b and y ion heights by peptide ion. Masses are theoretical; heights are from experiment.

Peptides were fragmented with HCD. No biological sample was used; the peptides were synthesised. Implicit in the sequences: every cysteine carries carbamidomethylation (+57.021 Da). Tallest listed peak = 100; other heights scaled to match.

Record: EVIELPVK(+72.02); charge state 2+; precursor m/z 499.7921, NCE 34
229.118	64	b2+
415.255	100	y3+
471.245	65	b4+

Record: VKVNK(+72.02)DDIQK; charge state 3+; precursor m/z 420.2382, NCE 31
138.089	2	y2++
147.113	100	y1+
228.171	14	b2+
275.171	13	y2+
309.658	3	y5++
321.203	2	b5++
327.239	3	b3+
378.716	2	b6++
388.255	11	y3+
409.716	2	y6++
436.230	4	b7++
441.282	7	b4+
466.738	3	y7++
503.282	14	y4+
580.320	41	y9++
618.309	29	y5+
641.398	2	b5+
818.425	6	y6+
871.452	8	b7+
932.468	3	y7+
984.536	1	b8+

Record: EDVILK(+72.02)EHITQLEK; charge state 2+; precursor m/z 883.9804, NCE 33
147.113	72	y1+
245.077	66	b2+
276.155	23	y2+
344.145	96	b3+
389.239	12	y3+
457.229	35	b4+
517.298	14	y4+
570.313	8	b5+
599.327	10	y9++
618.346	34	y5+
655.869	39	y10++
712.411	10	y11++
731.430	21	y6+
761.946	10	y12++
868.489	44	y7+
1036.531	11	b8+
1197.647	63	y9+
1250.663	14	b10+
1310.731	100	y10+
1378.721	16	b11+
1423.816	22	y11+

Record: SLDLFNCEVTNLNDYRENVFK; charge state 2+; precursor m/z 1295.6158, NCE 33
147.113	6	y1+
201.123	35	b2+
294.181	16	y2+
316.150	100	b3+
393.250	4	y3+
429.234	16	b4+
507.293	3	y4+
576.303	5	b5+
636.335	3	y5+
690.346	4	b6+
792.436	5	y6+
850.376	3	b7+
955.500	39	y7+
979.419	1	b8+
1070.526	7	y8+
1081.502	2	y17++
1184.569	11	y9+
1297.654	6	y10+
1411.696	8	y11+
1512.744	22	y12+
1611.812	11	y13+
1740.855	5	y14+
1900.886	4	y15+

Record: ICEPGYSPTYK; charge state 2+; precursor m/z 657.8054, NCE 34
147.113	6	y1+
274.122	32	b2+
310.176	7	y2+
403.165	14	b3+
411.224	3	y3+
456.727	9	y8++
508.277	40	y4+
595.309	19	y5+
758.372	6	y6+
815.393	15	y7+
912.446	100	y8+
1041.489	15	y9+
1201.519	5	y10+

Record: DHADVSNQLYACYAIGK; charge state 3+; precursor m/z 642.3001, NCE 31
147.113	34	y1+
204.134	58	y2+
253.093	32	b2+
276.163	3	y5++
317.218	34	y3+
324.130	16	b3+
356.178	9	y6++
370.154	41	b7++
388.255	32	y4+
391.697	5	y7++
434.183	34	b8++
439.157	39	b4+
473.229	5	y8++
490.725	13	b9++
529.771	1	y9++
538.226	92	b5+
551.319	24	y5+
572.257	3	b10++
607.775	2	b11++
625.258	45	b6+
694.337	7	y12++
711.349	48	y6+
739.301	29	b7+
743.872	7	y13++
769.322	1	b13++
782.387	81	y7+
804.841	2	b14++
861.383	2	b15++
867.359	100	b8+
945.450	95	y8+
980.443	31	b9+
1058.534	13	y9+
1143.506	3	b10+
1186.593	4	y10+
1214.544	2	b11+
1374.574	3	b12+

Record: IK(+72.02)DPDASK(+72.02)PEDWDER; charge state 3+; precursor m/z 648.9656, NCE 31
175.119	36	y1+
263.647	1	b4++
304.162	98	y2+
314.207	35	b2+
400.195	4	b7++
419.188	6	y3+
429.234	36	b3+
500.253	12	b8++
573.757	7	y8++
605.268	25	y4+
652.791	14	y10++
710.305	10	y11++
712.351	9	b6+
720.295	8	y5+
758.831	100	y12++
799.383	5	b7+
816.345	38	y13++
916.403	29	y14++
946.390	9	y7+
1146.506	6	y8+
1225.595	1	b10+
1233.538	11	y9+
1304.575	6	y10+

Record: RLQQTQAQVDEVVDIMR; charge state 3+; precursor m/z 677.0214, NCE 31
210.125	2	y3++
263.658	8	b4++
306.159	64	y2+
314.182	34	b5++
378.212	7	b6++
398.251	48	b3+
413.730	76	b7++
419.243	48	y3+
431.229	4	y7++
477.759	8	b8++
526.310	40	b4+
527.294	8	b9++
534.270	51	y4+
538.276	4	y9++
584.807	20	b10++
627.357	27	b5+
633.339	86	y5+
732.407	32	y6+
748.397	16	b13++
755.416	61	b6+
826.453	32	b7+
861.450	51	y7+
862.452	31	b15++
954.512	67	b8+
976.477	100	y8+
1053.580	10	b9+
1075.545	57	y9+
1168.607	8	b10+
1203.604	12	y10+
1274.641	11	y11+
1297.650	16	b11+
1396.718	2	b12+

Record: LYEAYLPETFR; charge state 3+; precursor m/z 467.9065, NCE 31
175.119	13	y1+
277.155	19	b2+
322.187	6	y2+
325.169	65	y5++
406.197	19	b3+
423.235	36	y3+
477.234	23	b4+
552.278	29	y4+
640.298	5	b5+
644.814	1	y10++
649.330	100	y5+
753.382	6	b6+
762.414	2	y6+
925.478	1	y7+
996.515	1	y8+

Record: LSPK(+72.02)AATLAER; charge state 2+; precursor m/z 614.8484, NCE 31
175.119	14	y1+
201.123	51	b2+
298.176	14	b3+
304.162	3	y2+
375.199	1	y3+
488.283	4	y4+
514.790	100	y9++
558.306	4	y10++
589.330	8	y5+
640.366	1	b6+
660.367	18	y6+
731.405	29	y7+
931.521	10	y8+
1028.573	18	y9+